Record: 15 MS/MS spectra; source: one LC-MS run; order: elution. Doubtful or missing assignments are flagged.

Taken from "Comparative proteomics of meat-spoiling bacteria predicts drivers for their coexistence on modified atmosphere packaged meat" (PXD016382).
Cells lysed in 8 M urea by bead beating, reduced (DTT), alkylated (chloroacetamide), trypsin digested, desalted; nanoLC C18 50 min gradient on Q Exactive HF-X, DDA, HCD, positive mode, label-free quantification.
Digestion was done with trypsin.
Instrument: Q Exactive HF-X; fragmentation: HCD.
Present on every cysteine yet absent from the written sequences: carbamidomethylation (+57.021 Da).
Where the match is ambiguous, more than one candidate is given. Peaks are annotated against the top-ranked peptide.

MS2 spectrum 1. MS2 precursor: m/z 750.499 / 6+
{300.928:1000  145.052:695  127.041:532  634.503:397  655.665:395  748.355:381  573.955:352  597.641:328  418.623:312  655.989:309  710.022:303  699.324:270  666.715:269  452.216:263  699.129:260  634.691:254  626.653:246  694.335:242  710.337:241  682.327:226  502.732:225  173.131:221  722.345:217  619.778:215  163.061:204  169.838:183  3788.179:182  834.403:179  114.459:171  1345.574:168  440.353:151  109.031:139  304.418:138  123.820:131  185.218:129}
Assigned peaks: none
Ranking: not identified
Observed mass: 4496.950 Da

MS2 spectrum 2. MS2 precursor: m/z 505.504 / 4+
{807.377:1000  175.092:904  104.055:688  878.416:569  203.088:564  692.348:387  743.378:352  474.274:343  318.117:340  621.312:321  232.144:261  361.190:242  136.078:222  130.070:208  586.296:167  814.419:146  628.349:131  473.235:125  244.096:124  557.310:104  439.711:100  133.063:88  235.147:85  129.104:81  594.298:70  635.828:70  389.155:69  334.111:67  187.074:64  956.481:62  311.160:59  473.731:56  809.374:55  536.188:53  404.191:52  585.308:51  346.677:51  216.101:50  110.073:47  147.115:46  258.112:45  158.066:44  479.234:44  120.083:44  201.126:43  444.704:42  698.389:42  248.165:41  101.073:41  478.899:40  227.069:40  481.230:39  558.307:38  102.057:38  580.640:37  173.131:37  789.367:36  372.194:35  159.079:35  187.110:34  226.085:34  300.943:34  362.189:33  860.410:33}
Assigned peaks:
* 147.115 = y1 +K
* 248.165 = y2 +T
* 585.308 = y5 +AHE
* 698.389 = y6 +I
* 956.481 = y8 +EE
* 362.189 = y9+++ +Q
* 635.828 = y11++ +VS
* 586.296 = y15+++
* 621.312 = b5
* 311.160 = b5++
* 129.104 = y1-H2O
* 235.147 = a2
* 101.073 = imm. Q
* 102.057 = imm. E
* 110.073 = imm. H
* 136.078 = imm. Y
Ranking:
#1 YVSRDQVSQEEIAHETK, probability 85%
Calculated mass: 2017.9705 Da | Observed mass: 2017.987 Da
Probable co-eluting peptide: MADAM[Oxidation]IEGR [z=2] - b2 203.088, y2 232.144, b3 318.117, y3 361.190, b4 389.155, y4 474.274, b5 536.188, y6 692.348, y7 807.377, y8 878.416

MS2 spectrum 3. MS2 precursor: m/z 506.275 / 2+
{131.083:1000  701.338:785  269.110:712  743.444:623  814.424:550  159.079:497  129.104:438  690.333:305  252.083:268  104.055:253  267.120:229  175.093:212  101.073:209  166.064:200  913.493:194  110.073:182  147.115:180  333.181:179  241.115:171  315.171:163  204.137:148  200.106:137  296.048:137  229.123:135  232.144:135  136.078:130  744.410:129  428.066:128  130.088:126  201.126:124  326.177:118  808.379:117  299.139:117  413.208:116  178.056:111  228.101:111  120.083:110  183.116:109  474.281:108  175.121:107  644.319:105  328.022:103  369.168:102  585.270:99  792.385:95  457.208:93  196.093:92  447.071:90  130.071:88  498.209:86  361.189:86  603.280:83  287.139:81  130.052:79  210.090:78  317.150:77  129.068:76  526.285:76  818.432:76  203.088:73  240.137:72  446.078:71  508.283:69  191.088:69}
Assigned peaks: none
Ranking: not identified
Observed mass: 1010.535 Da

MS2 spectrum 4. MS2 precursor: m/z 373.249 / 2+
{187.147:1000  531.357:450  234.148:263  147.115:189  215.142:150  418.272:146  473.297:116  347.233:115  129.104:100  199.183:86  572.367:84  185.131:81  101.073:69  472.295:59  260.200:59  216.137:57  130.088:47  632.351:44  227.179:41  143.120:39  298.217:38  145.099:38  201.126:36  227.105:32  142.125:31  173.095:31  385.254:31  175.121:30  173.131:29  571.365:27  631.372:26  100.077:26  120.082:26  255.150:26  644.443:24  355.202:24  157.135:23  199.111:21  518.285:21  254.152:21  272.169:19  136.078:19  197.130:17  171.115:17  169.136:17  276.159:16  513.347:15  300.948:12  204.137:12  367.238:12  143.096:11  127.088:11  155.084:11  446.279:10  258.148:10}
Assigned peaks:
* 147.115 = y1 +K
* 234.148 = y2 +S
* 347.233 = y3 +I
* 418.272 = y4 +A
* 531.357 = y5 +I
* 644.443 = y6 +I
* 215.142 = b2 +TI
* 129.104 = y1-H2O
* 130.088 = y1-NH3
* 216.137 = y2-H2O
* 201.126 = y4-NH3++
* 513.347 = y5-H2O
* 197.130 = b2-H2O
* 187.147 = a2
* 157.135 = int IA-CO
* 185.131 = int IA
* 199.183 = int II-CO
* 227.179 = int II
* 298.217 = int IIA
Ranking:
#1 TIIAISK, probability 95%
Calculated mass: 744.4745 Da | Observed mass: 744.483 Da

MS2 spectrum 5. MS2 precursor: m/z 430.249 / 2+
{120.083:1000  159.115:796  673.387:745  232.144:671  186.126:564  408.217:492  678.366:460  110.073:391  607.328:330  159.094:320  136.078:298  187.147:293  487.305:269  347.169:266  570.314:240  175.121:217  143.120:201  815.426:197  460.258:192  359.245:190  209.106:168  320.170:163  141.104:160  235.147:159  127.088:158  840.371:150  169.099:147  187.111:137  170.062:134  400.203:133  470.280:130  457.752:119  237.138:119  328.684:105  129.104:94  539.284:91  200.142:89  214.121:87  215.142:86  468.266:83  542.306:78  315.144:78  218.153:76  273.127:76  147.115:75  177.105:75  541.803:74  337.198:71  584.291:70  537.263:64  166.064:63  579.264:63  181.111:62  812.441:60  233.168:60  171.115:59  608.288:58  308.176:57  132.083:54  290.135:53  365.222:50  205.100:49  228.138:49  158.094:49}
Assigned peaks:
* 175.121 = y1 +R
* 359.245 = y3 +AL
* 487.305 = y4 +Q
* 673.387 = y5 +W
* 337.198 = y5++
* 187.111 = b2 +SV
* 158.094 = y1-NH3
* 470.280 = y4-NH3
* 328.684 = y5-NH3++
* 169.099 = b2-H2O
* 159.115 = a2
* 159.094 = imm. W
Ranking:
#1 SVWQALR, probability 45%
Observed mass: 858.483 Da
Probable co-eluting peptide: NVYVHAFLDGR [z=3] - b2 214.121, y2 232.144, y4 460.258, y5 607.328, y6 678.366, y7 815.426

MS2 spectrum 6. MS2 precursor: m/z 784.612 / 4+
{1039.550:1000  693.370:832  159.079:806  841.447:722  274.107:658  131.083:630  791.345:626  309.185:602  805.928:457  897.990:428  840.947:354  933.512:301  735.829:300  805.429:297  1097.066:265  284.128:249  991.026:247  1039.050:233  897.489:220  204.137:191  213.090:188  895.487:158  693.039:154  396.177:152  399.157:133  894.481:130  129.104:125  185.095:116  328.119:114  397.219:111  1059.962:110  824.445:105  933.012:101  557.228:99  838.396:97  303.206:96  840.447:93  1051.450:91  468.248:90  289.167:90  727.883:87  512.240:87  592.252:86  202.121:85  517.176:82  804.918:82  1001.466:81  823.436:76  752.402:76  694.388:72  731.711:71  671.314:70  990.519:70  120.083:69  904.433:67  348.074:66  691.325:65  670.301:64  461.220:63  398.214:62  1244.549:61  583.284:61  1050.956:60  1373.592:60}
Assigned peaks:
* 791.345 = y7
* 396.177 = y7++
* 904.433 = y8 +L
* 1059.962 = b18++
* 129.104 = y1-H2O
* 1050.956 = b18-H2O++
* 1051.450 = b18-NH3++
Ranking:
#1 EMEDQAQHMLNKEGYEANILPCSGDQK, probability 60%
Observed mass: 3134.419 Da
Probable co-eluting peptide: SADPDALAGVDTDKVAAYQSAVGK [z=3] - b2 159.079, y2 204.137, b3 274.107, y3 303.206, b6 557.228, y7 752.402, y9 894.481

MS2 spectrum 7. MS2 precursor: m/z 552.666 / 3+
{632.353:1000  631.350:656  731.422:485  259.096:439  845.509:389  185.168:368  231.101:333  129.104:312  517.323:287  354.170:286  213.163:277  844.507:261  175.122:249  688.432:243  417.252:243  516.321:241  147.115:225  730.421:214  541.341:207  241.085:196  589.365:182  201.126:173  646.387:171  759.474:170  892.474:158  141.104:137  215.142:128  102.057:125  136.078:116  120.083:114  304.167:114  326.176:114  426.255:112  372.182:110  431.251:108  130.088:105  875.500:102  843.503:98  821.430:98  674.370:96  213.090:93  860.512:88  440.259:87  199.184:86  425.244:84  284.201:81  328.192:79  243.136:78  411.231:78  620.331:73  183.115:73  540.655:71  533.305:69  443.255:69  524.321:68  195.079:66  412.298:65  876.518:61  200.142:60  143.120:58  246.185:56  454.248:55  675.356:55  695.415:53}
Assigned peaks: none
Ranking: unknown
Observed mass: 1654.976 Da

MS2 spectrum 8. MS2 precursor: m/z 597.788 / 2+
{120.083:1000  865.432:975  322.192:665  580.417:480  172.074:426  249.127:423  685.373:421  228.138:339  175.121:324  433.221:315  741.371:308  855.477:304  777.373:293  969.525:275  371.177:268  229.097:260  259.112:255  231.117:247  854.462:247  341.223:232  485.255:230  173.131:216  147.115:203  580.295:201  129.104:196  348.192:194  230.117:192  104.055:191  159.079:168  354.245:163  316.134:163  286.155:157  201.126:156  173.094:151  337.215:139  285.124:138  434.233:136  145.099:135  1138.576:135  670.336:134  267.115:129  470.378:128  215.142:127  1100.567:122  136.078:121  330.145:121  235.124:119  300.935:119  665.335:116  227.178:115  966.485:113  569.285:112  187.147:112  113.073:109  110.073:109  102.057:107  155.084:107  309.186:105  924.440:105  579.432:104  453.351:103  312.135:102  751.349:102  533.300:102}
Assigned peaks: none
Ranking: unknown
Observed mass: 1193.561 Da

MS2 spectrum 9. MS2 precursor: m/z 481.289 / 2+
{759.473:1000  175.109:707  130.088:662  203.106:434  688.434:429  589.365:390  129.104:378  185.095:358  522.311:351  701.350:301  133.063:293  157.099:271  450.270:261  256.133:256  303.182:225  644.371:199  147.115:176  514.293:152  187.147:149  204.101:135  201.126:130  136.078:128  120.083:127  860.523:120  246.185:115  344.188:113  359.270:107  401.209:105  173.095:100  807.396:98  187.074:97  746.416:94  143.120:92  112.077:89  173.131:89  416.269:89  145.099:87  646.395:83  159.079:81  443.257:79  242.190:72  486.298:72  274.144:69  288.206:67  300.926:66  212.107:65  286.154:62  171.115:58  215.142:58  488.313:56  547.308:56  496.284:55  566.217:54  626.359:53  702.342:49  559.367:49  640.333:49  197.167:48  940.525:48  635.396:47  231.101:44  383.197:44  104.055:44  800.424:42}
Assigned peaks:
* 147.115 = y1 +K
* 759.473 = y7
* 860.523 = y8 +T
* 203.106 = b2 +TT
* 486.298 = b5 +IVA
* 129.104 = y1-H2O
* 130.088 = y1-NH3
* 185.095 = b2-H2O
* 175.109 = a2
* 401.209 = int AITD
Ranking:
#1 TTIVAITDK, probability 80%
Observed mass: 960.563 Da

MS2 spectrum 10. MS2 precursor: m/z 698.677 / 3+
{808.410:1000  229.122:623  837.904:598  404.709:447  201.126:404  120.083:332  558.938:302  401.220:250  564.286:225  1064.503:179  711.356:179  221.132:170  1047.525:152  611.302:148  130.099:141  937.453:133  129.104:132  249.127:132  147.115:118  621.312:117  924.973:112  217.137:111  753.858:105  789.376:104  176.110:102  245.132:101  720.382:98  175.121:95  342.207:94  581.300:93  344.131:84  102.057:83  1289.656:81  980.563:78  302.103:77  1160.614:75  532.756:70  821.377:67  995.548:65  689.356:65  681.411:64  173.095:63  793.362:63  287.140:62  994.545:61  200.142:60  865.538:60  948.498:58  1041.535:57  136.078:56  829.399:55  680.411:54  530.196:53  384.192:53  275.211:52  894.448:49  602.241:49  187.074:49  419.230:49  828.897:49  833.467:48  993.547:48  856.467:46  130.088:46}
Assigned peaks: none
Ranking: no confident match
Observed mass: 2093.009 Da

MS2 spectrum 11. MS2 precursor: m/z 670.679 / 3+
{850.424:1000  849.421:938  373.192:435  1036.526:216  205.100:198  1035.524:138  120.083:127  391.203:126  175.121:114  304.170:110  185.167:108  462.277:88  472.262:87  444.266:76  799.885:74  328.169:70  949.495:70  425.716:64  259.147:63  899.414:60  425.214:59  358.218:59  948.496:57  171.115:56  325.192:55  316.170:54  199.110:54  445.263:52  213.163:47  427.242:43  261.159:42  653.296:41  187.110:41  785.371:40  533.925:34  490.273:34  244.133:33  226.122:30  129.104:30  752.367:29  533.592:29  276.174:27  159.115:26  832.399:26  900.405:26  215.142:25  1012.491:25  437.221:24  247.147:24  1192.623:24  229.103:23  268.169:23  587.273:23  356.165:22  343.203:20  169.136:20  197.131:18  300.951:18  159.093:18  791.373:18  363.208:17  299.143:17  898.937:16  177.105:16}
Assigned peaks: none
Ranking: no confident match
Observed mass: 2009.015 Da

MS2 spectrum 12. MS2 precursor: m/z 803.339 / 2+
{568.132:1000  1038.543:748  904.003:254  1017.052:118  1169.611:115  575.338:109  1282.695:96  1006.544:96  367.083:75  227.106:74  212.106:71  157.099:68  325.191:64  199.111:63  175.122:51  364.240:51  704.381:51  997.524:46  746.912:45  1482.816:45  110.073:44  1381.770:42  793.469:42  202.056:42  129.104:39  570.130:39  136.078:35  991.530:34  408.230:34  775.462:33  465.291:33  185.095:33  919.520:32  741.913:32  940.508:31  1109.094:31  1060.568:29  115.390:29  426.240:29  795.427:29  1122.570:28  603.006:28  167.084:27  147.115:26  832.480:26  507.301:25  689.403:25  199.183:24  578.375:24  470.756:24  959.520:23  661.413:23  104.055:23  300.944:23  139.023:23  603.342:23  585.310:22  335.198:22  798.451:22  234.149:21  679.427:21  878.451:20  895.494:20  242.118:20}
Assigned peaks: none
Ranking: unassigned
Observed mass: 1604.663 Da

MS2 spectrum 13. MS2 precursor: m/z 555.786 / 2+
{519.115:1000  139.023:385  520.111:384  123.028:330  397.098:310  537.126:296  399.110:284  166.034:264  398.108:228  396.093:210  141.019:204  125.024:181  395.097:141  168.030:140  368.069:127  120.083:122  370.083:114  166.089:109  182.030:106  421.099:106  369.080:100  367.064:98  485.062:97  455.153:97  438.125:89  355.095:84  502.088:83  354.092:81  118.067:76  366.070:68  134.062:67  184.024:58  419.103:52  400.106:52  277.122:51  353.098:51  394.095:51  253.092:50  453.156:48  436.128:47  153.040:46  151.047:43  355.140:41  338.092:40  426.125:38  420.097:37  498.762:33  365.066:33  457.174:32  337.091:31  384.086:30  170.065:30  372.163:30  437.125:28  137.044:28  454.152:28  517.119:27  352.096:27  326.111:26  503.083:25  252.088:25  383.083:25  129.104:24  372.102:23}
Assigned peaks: none
Ranking: no reliable match
Observed mass: 1109.557 Da

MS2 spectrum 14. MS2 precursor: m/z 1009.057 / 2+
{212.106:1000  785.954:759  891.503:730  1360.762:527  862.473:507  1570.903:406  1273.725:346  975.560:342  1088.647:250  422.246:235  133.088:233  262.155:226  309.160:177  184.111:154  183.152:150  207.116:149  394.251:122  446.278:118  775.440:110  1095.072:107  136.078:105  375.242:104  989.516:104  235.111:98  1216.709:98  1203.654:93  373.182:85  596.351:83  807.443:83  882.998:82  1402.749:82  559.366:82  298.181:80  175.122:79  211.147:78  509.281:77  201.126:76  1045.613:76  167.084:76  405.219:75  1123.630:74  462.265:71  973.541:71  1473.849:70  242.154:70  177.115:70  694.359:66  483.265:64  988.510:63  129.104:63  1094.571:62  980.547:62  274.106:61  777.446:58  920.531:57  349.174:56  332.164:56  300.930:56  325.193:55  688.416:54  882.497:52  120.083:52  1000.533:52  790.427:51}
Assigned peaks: none
Ranking: no confident match
Observed mass: 2016.099 Da

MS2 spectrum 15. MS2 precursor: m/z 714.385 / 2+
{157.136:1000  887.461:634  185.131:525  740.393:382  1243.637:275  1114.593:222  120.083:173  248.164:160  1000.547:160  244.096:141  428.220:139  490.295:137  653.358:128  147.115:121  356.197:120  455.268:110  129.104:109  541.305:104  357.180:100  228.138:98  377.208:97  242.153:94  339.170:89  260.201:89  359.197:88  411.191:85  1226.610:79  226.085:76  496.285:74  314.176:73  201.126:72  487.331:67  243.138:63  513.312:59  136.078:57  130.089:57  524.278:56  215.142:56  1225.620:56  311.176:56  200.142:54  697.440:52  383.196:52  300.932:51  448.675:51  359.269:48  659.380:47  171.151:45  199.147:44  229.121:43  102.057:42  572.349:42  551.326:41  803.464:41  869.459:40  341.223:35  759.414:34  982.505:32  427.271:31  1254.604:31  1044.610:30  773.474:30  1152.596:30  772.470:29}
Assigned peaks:
* 147.115 = y1 +K
* 887.461 = y7
* 1000.547 = y8 +L
* 244.096 = b2 +EN
* 357.180 = b3 +L
* 428.220 = b4 +A
* 541.305 = b5 +L
* 129.104 = y1-H2O
* 130.089 = y1-NH3
* 200.142 = y2-H2O
* 201.126 = y2-NH3
* 869.459 = y7-H2O
* 226.085 = b2-H2O
* 339.170 = b3-H2O
* 411.191 = b4-NH3
* 524.278 = b5-NH3
* 102.057 = a1
* 513.312 = a5
* 314.176 = int LEA
* 136.078 = imm. Y
Ranking:
#1 ENLALTYYLEAK, probability 85%
Calculated mass: 1426.7344 Da | Observed mass: 1426.755 Da